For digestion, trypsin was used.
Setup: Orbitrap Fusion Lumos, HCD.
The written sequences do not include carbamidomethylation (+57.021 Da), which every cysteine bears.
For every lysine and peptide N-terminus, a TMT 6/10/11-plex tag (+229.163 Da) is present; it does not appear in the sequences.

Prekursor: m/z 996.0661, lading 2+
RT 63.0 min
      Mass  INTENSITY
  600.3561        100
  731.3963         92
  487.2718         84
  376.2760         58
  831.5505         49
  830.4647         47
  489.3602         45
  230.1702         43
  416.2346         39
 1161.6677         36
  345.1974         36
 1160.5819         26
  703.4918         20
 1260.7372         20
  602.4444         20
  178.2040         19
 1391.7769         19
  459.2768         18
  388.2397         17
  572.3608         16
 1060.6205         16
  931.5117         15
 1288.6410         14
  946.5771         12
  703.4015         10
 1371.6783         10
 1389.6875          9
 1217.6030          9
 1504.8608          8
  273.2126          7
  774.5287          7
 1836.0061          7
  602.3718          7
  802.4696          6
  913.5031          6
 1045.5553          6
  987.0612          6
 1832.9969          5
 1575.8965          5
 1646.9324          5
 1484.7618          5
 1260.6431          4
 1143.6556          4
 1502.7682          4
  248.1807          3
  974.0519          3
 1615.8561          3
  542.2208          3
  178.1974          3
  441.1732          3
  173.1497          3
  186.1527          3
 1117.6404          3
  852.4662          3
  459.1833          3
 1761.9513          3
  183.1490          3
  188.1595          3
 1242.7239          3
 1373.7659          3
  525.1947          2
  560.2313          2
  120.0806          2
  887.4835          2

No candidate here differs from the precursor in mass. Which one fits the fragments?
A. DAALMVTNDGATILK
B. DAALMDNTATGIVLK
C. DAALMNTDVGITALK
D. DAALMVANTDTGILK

Which one? A, DAALMVTNDGATILK.

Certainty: 0.99
Annotation: b4 600.3561 | b5 731.3963 | b3 487.2718 | y1 376.2760 | y6 831.5505 | b6 830.4647 | y2 489.3602 | whole tag 230.1702 | b2 416.2346 | y9 1161.6677 | b1 345.1974 | b9 1160.5819 | y4 703.4918 | y10 1260.7372 | y3 602.4444 | y11 1391.7769 | a3 459.2768 | a2 388.2397 | a4 572.3608 | y8 1060.6205 | b7 931.5117 | b11 1288.6410 | y7 946.5771 | a5 703.4015 | b12-H2O 1371.6783 | b12 1389.6875 | b10 1217.6030 | y12 1504.8608 | y5 774.5287 | a6 802.4696 | b7-H2O 913.5031 | b8 1045.5553 | p-H2O(2+) 987.0612 | y13 1575.8965 | y14 1646.9324 | b13-H2O 1484.7618 | a11 1260.6431 | y9-H2O 1143.6556 | b13 1502.7682 | b14 1615.8561 | y10-H2O 1242.7239 | y11-H2O 1373.7659